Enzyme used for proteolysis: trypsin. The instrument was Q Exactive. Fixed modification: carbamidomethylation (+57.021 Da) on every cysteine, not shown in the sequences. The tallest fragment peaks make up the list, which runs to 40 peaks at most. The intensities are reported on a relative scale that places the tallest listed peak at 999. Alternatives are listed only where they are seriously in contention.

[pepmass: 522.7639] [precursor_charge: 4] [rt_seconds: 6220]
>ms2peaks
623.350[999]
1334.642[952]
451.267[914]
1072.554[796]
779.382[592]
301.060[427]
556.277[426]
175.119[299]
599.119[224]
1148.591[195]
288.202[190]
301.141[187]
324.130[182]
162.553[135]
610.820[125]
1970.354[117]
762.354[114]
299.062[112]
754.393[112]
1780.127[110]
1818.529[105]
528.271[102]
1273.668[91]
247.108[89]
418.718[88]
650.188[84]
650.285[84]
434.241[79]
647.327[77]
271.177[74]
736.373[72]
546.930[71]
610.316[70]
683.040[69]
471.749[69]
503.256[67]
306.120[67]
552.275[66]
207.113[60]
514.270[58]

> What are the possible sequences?
DAHGGKVNPPVFDMTAYLR
Chance of being right: 99%

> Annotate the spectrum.
175.119 is y1 | 271.177 is y2-NH3 | 288.202 is y2 | 306.120 is b3-H2O | 324.130 is b3 | 434.241 is y3-NH3 | 451.267 is y3 | 528.271 is b11-NH3^2 | 556.277 is int(PPVFD) | 610.316 is b12^2 | 623.350 is y5 | 647.327 is b7-H2O | 736.373 is y6-H2O | 754.393 is y6 | 762.354 is b8-NH3 | 779.382 is b8 | 1072.554 is b11 | 1334.642 is b13